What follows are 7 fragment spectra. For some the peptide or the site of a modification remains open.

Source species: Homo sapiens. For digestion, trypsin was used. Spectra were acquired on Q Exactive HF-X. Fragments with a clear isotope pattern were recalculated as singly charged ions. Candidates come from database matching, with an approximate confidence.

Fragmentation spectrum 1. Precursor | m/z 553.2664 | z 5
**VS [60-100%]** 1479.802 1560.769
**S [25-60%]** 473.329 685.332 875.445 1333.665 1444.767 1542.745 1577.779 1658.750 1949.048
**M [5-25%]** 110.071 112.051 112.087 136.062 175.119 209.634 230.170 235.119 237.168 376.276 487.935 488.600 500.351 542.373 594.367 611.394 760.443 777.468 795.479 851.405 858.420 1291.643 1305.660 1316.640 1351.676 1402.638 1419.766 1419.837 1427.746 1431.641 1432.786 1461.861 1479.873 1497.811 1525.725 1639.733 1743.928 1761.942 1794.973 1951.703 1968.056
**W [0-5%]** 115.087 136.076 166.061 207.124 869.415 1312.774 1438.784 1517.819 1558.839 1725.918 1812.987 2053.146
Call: unidentified
Precursor neutral mass: 2761.296 Da

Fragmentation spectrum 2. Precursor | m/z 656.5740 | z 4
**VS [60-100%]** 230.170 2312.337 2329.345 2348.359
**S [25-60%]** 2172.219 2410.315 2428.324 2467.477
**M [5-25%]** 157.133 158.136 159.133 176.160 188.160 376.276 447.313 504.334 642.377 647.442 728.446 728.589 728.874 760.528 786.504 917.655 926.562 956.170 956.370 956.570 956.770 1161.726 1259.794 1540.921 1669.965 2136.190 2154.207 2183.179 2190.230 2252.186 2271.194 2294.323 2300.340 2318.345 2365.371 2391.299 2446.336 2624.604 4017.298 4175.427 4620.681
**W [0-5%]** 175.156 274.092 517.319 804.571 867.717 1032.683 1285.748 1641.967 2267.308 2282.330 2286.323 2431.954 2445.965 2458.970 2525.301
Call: (+229.16)-LSSLRAS(+79.97)TSK(+229.16)SES(+79.97)S(+79.97)QK(+229.16), probability 5%; (+229.16)-LSSLRASTS(+79.97)K(+229.16)SES(+79.97)S(+79.97)QK(+229.16), probability 5%; (+229.16)-LSSLRAS(+79.97)TS(+79.97)K(+229.16)S(+79.97)ESSQK(+229.16), probability 5%; (+229.16)-LSSLRASTSK(+229.16)S(+79.97)ES(+79.97)S(+79.97)QK(+229.16), probability 5%
Precursor neutral mass: 2622.267 Da
Peaks accounted for (first sequence): 230.170 = intact tag, 376.276 = y1, 504.334 = y2, 517.319 = b3, 786.504 = b5, 926.562 = b7-H3PO4

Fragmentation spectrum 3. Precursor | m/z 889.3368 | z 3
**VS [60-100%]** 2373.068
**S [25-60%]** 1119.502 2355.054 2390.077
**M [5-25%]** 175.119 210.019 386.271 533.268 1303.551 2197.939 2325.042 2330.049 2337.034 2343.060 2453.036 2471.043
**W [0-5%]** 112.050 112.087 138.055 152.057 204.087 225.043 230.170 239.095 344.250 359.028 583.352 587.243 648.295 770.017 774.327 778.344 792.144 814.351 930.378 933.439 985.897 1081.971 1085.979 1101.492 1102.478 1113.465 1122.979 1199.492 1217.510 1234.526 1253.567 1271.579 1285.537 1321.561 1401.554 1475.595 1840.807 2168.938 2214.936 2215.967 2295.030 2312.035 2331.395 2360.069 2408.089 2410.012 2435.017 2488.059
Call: (+229.16)-RQS(+79.97)SS(+79.97)SAGDS(+79.97)DGEREDSAAER, probability 20%; (+229.16)-RQS(+79.97)S(+79.97)SSAGDS(+79.97)DGEREDSAAER, probability 15%; (+229.16)-RQS(+79.97)SSS(+79.97)AGDS(+79.97)DGEREDSAAER, probability 15%; (+229.16)-RQS(+79.97)SS(+79.97)S(+79.97)AGDSDGEREDSAAER, probability 5%
Precursor neutral mass: 2664.989 Da
Peaks accounted for (first sequence): 112.087 = imm(R-NH3), 175.119 = y1, 230.170 = intact tag, 386.271 = b1, 533.268 = y5, 583.352 = b3-H3PO4, 648.295 = y6, 933.439 = y8, 1101.492 = y10-H2O, 1102.478 = y10-NH3, 1119.502 = y10, 1217.510 = y11-NH3, 1234.526 = y11, 1303.551 = y12-H3PO4, 1475.595 = y14-H3PO4

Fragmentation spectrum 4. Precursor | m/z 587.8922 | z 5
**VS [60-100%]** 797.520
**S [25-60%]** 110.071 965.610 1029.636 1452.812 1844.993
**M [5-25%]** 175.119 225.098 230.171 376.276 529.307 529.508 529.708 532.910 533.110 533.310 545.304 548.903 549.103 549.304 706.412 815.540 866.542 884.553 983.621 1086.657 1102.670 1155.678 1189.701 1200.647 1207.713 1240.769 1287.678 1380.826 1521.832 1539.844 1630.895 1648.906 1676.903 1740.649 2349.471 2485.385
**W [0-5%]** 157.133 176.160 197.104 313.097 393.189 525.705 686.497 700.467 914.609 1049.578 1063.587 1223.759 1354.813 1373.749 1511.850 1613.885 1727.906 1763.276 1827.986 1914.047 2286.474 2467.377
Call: (+229.16)-K(+229.16)VEVDGS(+79.97)LS(+79.97)DSHVS(+79.97)PPAK(+229.16)R, probability 98%
Matched intensity: 46%
Precursor neutral mass: 2934.425 Da
Peaks accounted for: 110.071 = imm(H), 175.119 = y1, 197.104 = internal-SH-CO, 225.098 = internal-SH, 230.171 = intact tag, 686.497 = b2, 700.467 = y4, 797.520 = y5, 815.540 = b3, 866.542 = y6-H3PO4, 914.609 = b4, 965.610 = y7-H3PO4, 1029.636 = b5, 1063.587 = y7, 1086.657 = b6, 1102.670 = y8-H3PO4, 1155.678 = b7-H3PO4, 1189.701 = y9-H3PO4, 1200.647 = y8, 1287.678 = y9

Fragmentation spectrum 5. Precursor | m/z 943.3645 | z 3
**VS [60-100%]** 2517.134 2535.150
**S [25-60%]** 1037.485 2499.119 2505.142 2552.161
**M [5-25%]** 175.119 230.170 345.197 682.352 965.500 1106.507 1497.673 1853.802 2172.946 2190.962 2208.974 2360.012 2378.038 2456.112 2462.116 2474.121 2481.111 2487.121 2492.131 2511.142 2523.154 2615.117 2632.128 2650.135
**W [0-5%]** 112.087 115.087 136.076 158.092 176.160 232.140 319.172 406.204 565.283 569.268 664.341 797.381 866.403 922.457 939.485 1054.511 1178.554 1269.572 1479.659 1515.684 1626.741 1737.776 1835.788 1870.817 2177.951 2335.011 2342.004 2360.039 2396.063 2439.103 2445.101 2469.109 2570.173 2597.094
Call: (+229.16)-DGYGGSRDSYS(+79.97)S(+79.97)SRS(+79.97)DLYSSGR, probability 20%; (+229.16)-DGYGGSRDSYS(+79.97)SS(+79.97)RS(+79.97)DLYSSGR, probability 20%; (+229.16)-DGYGGSRDSYSS(+79.97)S(+79.97)RS(+79.97)DLYSSGR, probability 15%; (+229.16)-DGYGGSRDS(+79.97)YS(+79.97)S(+79.97)SRSDLYSSGR, probability 10%
Precursor neutral mass: 2827.072 Da
Peaks accounted for (first sequence): 112.087 = imm(R-NH3), 136.076 = imm(Y), 158.092 = y1-NH3, 175.119 = y1, 230.170 = intact tag, 232.140 = y2, 319.172 = y3, 345.197 = b1, 406.204 = y4, 565.283 = b3, 569.268 = y5, 664.341 = y6-H2O, 682.352 = y6, 797.381 = y7, 866.403 = y8-H3PO4, 922.457 = b7, 1037.485 = b8, 1106.507 = b9-H2O, 1269.572 = b10-H2O

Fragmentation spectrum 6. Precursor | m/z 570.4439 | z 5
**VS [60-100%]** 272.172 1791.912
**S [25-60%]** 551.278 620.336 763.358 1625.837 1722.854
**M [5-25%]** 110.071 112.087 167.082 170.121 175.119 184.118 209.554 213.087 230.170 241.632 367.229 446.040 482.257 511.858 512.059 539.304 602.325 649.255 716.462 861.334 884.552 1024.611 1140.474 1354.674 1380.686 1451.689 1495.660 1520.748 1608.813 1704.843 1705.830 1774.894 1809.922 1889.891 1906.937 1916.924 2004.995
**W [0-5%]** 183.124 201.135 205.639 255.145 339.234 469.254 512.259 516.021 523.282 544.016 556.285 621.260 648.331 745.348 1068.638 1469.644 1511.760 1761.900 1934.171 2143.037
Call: none found
Precursor neutral mass: 2847.183 Da

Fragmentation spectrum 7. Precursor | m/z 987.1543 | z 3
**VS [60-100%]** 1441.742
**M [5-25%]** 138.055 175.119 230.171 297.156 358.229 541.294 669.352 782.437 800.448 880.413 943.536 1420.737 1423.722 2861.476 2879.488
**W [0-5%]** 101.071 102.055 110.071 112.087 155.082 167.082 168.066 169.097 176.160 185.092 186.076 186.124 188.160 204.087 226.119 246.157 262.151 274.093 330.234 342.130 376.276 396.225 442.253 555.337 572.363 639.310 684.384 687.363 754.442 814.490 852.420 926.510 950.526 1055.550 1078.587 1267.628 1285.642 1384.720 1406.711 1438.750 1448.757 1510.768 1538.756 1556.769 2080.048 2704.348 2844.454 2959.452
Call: (+229.16)-QNS(+79.97)QLPAQVQN(+0.98)GPSQEELEIQRR, probability 90%
Matched intensity: 73%
Precursor neutral mass: 2958.441 Da
Peaks accounted for: 101.071 = imm(Q), 102.055 = imm(E), 112.087 = imm(R-NH3), 155.082 = internal-GP, 167.082 = internal-PS-H2O, 169.097 = internal-PA, 175.119 = y1, 185.092 = internal-PS, 230.171 = intact tag, 297.156 = internal-PAQ, 330.234 = a1, 358.229 = b1, 396.225 = internal-PAQV, 442.253 = y3-NH3, 541.294 = b3-H3PO4, 555.337 = y4-NH3, 572.363 = y4, 639.310 = internal-PAQVQN(+0.98), 669.352 = b4-H3PO4, 684.384 = y5-NH3, 782.437 = b5-H3PO4, 814.490 = y6, 852.420 = a5, 880.413 = b5, 926.510 = y7-NH3, 943.536 = y7, 950.526 = b7-H3PO4, 1055.550 = y8-NH3, 1078.587 = b8-H3PO4, 1384.720 = y11, 1420.737 = b11-H3PO4, 1423.722 = y12-H2O, 1441.742 = y12, 1538.756 = y13-H2O, 1556.769 = y13, 2080.048 = y18, 2959.452 = precursor